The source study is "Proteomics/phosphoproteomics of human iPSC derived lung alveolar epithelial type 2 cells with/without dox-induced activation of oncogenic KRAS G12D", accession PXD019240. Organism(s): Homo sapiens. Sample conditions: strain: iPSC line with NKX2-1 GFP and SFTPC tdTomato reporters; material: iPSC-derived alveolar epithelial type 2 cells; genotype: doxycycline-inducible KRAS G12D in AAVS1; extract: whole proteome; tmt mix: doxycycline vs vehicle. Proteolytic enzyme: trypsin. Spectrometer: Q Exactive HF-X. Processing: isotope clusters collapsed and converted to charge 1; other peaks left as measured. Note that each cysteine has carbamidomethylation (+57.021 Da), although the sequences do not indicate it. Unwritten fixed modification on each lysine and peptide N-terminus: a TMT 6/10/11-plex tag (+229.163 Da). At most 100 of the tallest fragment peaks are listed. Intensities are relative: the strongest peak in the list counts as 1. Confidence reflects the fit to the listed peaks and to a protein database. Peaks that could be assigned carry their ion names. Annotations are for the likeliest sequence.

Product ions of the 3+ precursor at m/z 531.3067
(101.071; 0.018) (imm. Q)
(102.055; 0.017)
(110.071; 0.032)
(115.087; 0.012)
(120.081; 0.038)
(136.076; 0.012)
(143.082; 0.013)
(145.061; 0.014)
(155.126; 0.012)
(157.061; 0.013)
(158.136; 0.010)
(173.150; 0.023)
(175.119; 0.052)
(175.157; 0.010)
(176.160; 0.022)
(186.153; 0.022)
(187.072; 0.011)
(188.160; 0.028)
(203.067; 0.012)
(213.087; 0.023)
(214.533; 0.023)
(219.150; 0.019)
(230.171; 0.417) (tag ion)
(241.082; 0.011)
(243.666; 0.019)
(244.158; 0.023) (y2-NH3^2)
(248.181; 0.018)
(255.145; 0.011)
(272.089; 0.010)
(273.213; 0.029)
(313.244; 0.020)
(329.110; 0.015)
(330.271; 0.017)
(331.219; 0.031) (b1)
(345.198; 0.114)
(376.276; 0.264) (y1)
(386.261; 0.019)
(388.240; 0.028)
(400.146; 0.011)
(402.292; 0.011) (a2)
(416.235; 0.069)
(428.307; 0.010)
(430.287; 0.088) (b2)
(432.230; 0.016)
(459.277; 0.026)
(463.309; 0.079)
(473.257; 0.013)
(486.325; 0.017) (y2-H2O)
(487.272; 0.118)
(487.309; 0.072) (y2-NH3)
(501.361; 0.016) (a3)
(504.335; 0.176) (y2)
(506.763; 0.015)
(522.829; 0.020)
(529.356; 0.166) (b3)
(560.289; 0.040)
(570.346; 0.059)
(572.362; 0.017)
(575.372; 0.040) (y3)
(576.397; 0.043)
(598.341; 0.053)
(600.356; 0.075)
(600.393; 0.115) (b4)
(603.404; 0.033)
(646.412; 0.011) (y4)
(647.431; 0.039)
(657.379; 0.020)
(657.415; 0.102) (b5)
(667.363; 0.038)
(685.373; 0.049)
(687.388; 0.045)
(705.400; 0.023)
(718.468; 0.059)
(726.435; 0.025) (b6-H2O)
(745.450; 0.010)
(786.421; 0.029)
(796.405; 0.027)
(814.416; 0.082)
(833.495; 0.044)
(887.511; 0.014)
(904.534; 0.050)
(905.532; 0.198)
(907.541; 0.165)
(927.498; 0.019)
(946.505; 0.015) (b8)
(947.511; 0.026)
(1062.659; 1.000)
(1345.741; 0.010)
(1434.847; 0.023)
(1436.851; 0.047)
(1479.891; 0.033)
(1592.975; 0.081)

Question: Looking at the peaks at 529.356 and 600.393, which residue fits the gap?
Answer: The match is alanine (A): gap 71.037, residue mass 71.037.

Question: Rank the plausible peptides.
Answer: TVVAGSSDAAQK
Posterior probability: 99%
Other possibilities: n/a